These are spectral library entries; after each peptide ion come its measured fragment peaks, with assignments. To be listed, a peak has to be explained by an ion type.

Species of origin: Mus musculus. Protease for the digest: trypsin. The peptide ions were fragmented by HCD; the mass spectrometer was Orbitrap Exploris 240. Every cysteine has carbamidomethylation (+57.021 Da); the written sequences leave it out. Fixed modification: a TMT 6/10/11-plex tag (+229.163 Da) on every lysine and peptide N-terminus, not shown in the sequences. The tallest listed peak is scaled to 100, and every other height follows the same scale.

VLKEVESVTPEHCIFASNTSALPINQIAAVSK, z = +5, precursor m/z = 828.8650
110.071=29% immonium H
120.081=32% immonium F
133.043=7% immonium C(cam)
230.170=30% whole tag
325.187=23% internal PIN
356.193=7% internal INQ
376.275=56% y1+
453.245=28% internal PINQ
463.308=78% y2+
562.376=43% y3+
566.328=10% internal PINQI
603.015=12% b12+++
633.413=54% y4+
656.360=50% b13+++
671.923=9% b8++
694.055=37% b14+++
704.450=100% y5+
722.444=25% b9++
743.077=25% b15+++
743.411=40% b15+++ iso1
766.756=30% b16+++
795.767=9% b17+++
817.534=19% y6+
833.780=11% b18+++
834.115=25% b18+++ iso1
835.493=23% b11++
867.462=13% b19+++
867.798=24% b19+++ iso1
984.041=9% b13++
1040.579=12% b14++
1443.885=7% b9+
Estimated confidence: confident, 99%